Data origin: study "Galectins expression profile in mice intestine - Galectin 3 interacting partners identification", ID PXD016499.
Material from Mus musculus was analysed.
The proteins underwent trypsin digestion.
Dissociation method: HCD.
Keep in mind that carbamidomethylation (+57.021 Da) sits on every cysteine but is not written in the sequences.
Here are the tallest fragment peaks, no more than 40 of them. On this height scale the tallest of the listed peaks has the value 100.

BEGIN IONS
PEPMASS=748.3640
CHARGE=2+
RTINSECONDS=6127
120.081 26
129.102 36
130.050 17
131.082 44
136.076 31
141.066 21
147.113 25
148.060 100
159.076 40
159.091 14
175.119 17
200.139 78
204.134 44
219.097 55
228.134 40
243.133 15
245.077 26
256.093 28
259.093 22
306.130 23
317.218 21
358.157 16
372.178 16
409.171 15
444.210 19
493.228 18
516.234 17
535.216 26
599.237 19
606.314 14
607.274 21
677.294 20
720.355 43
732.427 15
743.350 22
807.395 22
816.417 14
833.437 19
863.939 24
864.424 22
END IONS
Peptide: NITDYLIEEVSAE [99%]
Mods: none | Formula: C65H102N14O26 | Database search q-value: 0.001 | Precursor neutral mass: 1494.713 Da | Specificity: one end was not made by the enzyme | Order taken from the database: N1-I2, T3-D4, E8-V10
Fragment ions: y1 = 148.06, y2 = 219.10, y3 = 306.13, b2 = 228.13, b4 = 444.21, b5 = 607.27, b6 = 720.36, b7 = 833.44, y1-H2O = 130.05, y5-H2O = 516.23, b7-NH3 = 816.42, a2 = 200.14, internal SA-CO = 131.08, internal SA-H2O = 141.07, internal SA = 159.08, internal IE = 243.13, internal EE = 259.09, internal IEE = 372.18, internal ITDY = 493.23, imm. Y = 136.08